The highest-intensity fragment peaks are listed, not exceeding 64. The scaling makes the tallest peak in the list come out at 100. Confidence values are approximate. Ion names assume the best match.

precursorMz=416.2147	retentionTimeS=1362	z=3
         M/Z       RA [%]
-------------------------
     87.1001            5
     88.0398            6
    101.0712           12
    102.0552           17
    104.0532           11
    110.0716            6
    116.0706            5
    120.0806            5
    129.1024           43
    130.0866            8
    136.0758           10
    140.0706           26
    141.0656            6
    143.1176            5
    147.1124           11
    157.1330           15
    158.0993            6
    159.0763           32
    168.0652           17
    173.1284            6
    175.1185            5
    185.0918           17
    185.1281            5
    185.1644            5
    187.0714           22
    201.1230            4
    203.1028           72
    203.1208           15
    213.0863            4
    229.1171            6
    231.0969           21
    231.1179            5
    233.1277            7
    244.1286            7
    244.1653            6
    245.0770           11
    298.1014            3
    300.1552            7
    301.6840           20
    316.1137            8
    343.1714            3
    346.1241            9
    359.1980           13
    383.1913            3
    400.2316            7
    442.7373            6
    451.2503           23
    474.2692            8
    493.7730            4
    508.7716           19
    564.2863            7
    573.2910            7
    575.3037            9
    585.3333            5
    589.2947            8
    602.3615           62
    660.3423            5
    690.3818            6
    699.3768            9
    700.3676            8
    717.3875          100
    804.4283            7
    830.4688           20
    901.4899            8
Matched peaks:
147.1124,y1
602.3615,y5
301.6840,y5(2+)
717.3875,y6
359.1980,y6(2+)
830.4688,y7
508.7716,y9(2+)
573.2910,y10(2+)
231.0969,b2
346.1241,b3
129.1024,y1-18
130.0866,y1-17
585.3333,y5-17
699.3768,y6-18
700.3676,y6-17
564.2863,y10-18(2+)
213.0863,b2-18
203.1028,a2
157.1330,int(AI-28)
159.0763,int(DA-28)
185.1281,int(AI)
187.0714,int(DA)
201.1230,int(ID-28)
229.1171,int(ID)
245.0770,int(ED)
298.1014,int(EDA-18)
300.1552,int(DAI)
316.1137,int(EDA)
343.1714,int(GER)
88.0398,D immonium
102.0552,E immonium
Candidate: TEDAIDGERLK
Confidence in the match: 0.99
Modifications: none
Formula: C51H87N15O21
Calculated monoisotopic mass: 1245.6201 Da
Error: +1.7 ppm
Share of listed intensity explained: 67%
Neutral mass: 1245.622 Da

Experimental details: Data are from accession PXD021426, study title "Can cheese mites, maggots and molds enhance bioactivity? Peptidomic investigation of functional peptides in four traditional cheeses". The study's record names Bos taurus and Ovis aries. Conditions of this sample: material: cheese; extract: water extract, Folch upper phase, C18 SPE peptides. Protease used: trypsin. Run on Q Exactive.